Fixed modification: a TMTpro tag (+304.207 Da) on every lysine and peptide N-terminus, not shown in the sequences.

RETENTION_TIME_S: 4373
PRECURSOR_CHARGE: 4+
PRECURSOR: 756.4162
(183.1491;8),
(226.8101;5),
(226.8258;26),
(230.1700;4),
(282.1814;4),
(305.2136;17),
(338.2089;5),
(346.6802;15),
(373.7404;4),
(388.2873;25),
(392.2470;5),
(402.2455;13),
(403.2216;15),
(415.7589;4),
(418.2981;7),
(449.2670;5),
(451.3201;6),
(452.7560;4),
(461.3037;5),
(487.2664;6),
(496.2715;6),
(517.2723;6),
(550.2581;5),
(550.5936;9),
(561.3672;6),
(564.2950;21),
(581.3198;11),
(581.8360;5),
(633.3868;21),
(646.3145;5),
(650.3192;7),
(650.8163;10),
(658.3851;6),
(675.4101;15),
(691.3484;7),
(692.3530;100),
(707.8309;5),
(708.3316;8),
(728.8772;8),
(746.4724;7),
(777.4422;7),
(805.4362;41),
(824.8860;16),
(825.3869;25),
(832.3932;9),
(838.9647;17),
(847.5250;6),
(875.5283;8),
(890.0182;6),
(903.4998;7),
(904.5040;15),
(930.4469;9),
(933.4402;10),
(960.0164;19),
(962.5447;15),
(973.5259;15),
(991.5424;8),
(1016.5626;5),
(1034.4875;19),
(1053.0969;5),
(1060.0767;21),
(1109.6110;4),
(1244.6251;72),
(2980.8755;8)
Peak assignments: 692.3530 is b4, 1244.6251 is y10, 805.4362 is b5, 564.2950 is b3, 1060.0767 is y15^2, 960.0164 is y13^2, 1034.4875 is y8, 838.9647 is y11^2, 305.2136 is tag ion, 973.5259 is b7-18, 675.4101 is int(NQK), 904.5040 is b6, 402.2455 is y3, 933.4402 is y7, 832.3932 is y6, 991.5424 is b7, 777.4422 is a5, 890.0182 is b11^2, 517.2723 is y4, 561.3672 is int(QK), 392.2470 is b1, 646.3145 is y5, 449.2670 is b2, 1016.5626 is y14^2, 1109.6110 is y16^2
Peptide: SGDQIVSINQKPITTWEDVQR
Conf.: 99%
Close rivals: none found
PTMs: only the fixed ones
Elemental formula: C120[13C]14H218N32[15N]4O42
Error: -0.8 ppm
Cleavages seen: 16 of 20
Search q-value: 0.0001
Protein match: Hypothetical zinc metalloprotease (Bd3787, Q6MGY2)
Protein positions: 153-173
Protein's organism: Bdellovibrio bacteriovorus
Order taken from the database: N9-Q10, P12-I13, V19-R21

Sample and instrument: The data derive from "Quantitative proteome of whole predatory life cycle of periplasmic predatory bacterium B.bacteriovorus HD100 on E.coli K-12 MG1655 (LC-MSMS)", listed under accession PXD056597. The sample originates from Bdellovibrio bacteriovorus HD100. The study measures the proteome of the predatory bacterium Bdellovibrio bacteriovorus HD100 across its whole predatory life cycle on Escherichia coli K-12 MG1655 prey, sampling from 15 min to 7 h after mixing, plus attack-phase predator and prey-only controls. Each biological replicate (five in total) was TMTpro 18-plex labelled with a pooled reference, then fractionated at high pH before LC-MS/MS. Sample details: strain: HD100 and K-12 MG1655; material: cell pellet; genotype: wild type; medium: Ca/HEPES buffer. Enzyme used for proteolysis: trypsin. Data were collected on Orbitrap Fusion Lumos.